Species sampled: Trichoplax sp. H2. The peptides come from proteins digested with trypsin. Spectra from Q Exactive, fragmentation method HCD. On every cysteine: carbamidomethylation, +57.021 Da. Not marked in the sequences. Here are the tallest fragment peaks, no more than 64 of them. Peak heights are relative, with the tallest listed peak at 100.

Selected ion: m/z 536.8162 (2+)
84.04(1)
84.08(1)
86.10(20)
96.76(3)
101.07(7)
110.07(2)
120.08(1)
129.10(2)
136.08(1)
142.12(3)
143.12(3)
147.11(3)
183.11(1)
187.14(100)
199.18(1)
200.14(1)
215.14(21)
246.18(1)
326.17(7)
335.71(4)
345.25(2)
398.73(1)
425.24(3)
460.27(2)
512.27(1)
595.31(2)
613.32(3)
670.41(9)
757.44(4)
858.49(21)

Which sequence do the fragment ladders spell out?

Since the precursor at m/z 536.8162 has charge 2+, its neutral mass is 1071.618 Da.

y ladder, read from the C-terminal end, beginning with water plus a proton (19.018):
y1 147.11: +128.09 = K
y2 246.18: +99.07 = V
y3 345.25: +99.07 = V
y4 460.27: +115.02 = D
y6 670.41: +210.14 = tentatively L/I + P, order unknown
y7 757.44: +87.03 = S
y8 858.49: +101.05 = T
How far from the last y ion to MH+? 214.14 = tentatively L/I + T, order unknown

Combined: {214.14}TS{210.14}DVVK. These steps give only the mass of each gap.

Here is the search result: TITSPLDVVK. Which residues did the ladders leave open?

- TI: calculated 214.132, observed 214.14
- PL: calculated 210.137, observed 210.14
The whole peptide comes to 1071.618 Da, against 1071.618 measured.

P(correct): 0.99
Matched peaks: 187.14 -> a2, 215.14 -> b2, 858.49 -> y8, 86.10 -> imm L/I, 670.41 -> y6, 326.17 -> int PLD, 335.71 -> y6²⁺, 757.44 -> y7, 425.24 -> int PLDV, 147.11 -> y1, 129.10 -> y1-H2O, 345.25 -> y3, 460.27 -> y4, 246.18 -> y2, 84.08 -> imm K-NH3